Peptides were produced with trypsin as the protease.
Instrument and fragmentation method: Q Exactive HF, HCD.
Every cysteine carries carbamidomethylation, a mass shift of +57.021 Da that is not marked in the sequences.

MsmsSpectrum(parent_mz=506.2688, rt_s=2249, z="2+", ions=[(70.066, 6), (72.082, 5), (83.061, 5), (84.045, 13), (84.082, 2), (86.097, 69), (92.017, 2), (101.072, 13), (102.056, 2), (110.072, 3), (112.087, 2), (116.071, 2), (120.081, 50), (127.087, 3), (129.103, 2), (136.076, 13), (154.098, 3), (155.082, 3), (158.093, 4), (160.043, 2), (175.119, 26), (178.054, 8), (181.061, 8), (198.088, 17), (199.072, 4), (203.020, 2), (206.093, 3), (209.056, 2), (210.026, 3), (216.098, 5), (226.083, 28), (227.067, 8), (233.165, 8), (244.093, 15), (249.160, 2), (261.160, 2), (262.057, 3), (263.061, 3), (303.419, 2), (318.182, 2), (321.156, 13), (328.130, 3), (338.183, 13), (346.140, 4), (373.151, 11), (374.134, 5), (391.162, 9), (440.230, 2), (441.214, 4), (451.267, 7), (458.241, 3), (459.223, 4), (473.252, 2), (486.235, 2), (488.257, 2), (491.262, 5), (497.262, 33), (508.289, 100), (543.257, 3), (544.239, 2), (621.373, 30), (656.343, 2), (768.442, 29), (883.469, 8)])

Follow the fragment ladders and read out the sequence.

The precursor sits at m/z 506.2688 with charge 2+, so the neutral mass is 1010.523 Da.

y-ion ladder, read starting at the C-terminus, from H2O plus a proton (19.018):
y1 175.119: +156.101 = R
y2 338.183: +163.064 = Y
y3 451.267: +113.084 = L/I
y4 508.289: +57.022 = G
y5 621.373: +113.084 = L/I
y6 768.442: +147.069 = F
y7 883.469: +115.027 = D
Gap between the last y ion and the whole peptide (MH+): 128.06 = Q

b ladder, read from the N-terminal end, beginning with a proton (1.007):
b2 244.093: +243.086 = a gap that fits D + Q, or E + N, or G + W (order open)
b3 391.162: +147.069 = F

The peptide assignment is QDFIGLYR, for which the calculated mass is 1010.519 Da. Caveat: nothing in these steps tells L from I.

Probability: 99%
What each peak is:
* 508.289 = y(4)
* 86.097 = Imm-L/I
* 120.081 = Imm-F
* 497.262 = p-H2O++
* 621.373 = y(5)
* 768.442 = y(6)
* 226.083 = b(2)-H2O
* 175.119 = y(1)
* 244.093 = b(2)
* 136.076 = Imm-Y
* 338.183 = y(2)
* 84.045 = Imm-Q-NH3
* 321.156 = y(2)-NH3
* 101.072 = a(1)
* 373.151 = b(3)-H2O
* 391.162 = b(3)
* 233.165 = int FI-CO
* 227.067 = b(2)-NH3
* 883.469 = y(7)
* 451.267 = y(3)
* 216.098 = a(2)
* 491.262 = y(4)-NH3
* 374.134 = b(3)-NH3
* 158.093 = y(1)-NH3
* 543.257 = b(5)-H2O
* 112.087 = Imm-R-NH3
* 656.343 = b(6)-H2O
* 486.235 = b(4)-H2O
* 261.160 = int FI
* 318.182 = int FIG
* 544.239 = b(5)-NH3